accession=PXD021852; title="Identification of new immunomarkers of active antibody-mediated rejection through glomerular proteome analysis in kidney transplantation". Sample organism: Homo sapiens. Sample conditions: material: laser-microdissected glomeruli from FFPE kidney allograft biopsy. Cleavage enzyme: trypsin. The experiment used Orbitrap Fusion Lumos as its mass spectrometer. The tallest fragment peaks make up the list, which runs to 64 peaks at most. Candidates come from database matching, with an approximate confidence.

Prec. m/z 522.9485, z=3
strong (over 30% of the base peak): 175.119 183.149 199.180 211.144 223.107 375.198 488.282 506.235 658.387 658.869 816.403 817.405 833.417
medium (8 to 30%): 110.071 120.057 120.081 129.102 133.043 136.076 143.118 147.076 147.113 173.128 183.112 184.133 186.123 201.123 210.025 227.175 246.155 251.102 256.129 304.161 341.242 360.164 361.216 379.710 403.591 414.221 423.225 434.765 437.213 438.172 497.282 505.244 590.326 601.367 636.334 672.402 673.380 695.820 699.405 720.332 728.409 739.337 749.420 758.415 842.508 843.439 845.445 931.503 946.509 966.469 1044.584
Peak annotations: 133.043 imm. C(cam), 136.076 imm. Y, 175.119 y_1, 223.107 a_2, 251.102 b_2, 304.161 y_2, 375.198 y_3, 488.282 y_4, 505.244 b_4-H2O, 601.367 y_5, 636.334 b_5, 658.387 y_6, 658.869 y_11^2, 749.420 b_6, 931.503 y_8, 966.469 b_8, 1044.584 y_9
Potential peptides:
1) SYSK(+57.02)LLC(+57.02)GLLAER [0.75]